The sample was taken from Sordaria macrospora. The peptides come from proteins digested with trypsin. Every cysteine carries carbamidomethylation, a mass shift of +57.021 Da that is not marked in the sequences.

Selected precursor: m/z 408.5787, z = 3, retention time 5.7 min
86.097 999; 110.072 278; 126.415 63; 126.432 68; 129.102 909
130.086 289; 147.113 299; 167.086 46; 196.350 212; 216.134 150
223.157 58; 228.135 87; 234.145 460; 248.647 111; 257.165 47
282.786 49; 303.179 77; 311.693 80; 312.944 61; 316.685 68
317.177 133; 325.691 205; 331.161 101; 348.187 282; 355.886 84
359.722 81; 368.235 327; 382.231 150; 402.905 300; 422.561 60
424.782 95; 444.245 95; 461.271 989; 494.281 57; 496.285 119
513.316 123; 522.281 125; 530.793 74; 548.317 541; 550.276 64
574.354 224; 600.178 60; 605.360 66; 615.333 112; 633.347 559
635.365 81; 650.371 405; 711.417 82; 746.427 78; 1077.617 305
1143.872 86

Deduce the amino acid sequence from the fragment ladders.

The 3+ precursor ion, m/z 408.5787, has neutral mass 1222.714 Da.

y ladder as read from the C-terminus, with water plus a proton (19.018) as the base:
y1 147.113: +128.095 = K
y2 234.145: +87.032 = S
y3 348.187: +114.042 = N
y4 461.271: +113.084 = L/I
y5 574.354: +113.083 = L/I
y6 711.417: +137.063 = H
Subtracting the last y ion from MH+: 512.30 = an unresolved gap

We read the b series from the N-terminus, starting from a proton (1.007):
b(n) 513.316: +512.309 = an unresolved gap
b(n) 650.371: +137.055 = H
b(n) 1077.617: +427.246 = an unresolved gap
Beyond the last b ion, up to the whole peptide (MH+, less water): 128.09 = K

What the steps support is <gap 512.309>HLLNSK; they leave the rest open. I and L are not distinguished.

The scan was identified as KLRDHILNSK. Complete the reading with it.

The gap of 512.309 is KLRD, calculated 512.307.
The peptide's calculated mass is 1222.715 Da.

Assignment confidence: firm, 99%
Peaks accounted for: y1 (147.113), y2 (234.145), y3 (348.187), y4 (461.271), y5 (574.354), y6 (711.417), y9++ (548.317), b4 (513.316), b4++ (257.165), b5 (650.371), b5++ (325.691), b6++ (382.231), b9 (1077.617), y1-H2O (129.102), y1-NH3 (130.086), y2-H2O (216.134), y3-NH3 (331.161), y4-NH3 (444.245), b4-NH3 (496.285), b4-NH3++ (248.647), b5-NH3 (633.347), b5-H2O++ (316.685), b5-NH3++ (317.177), b6-NH3 (746.427), b9-NH3++ (530.793), p-NH3+++ (402.905), int(LN) (228.135), int(LRDH) (522.281), immonium L/I (86.097), immonium H (110.072)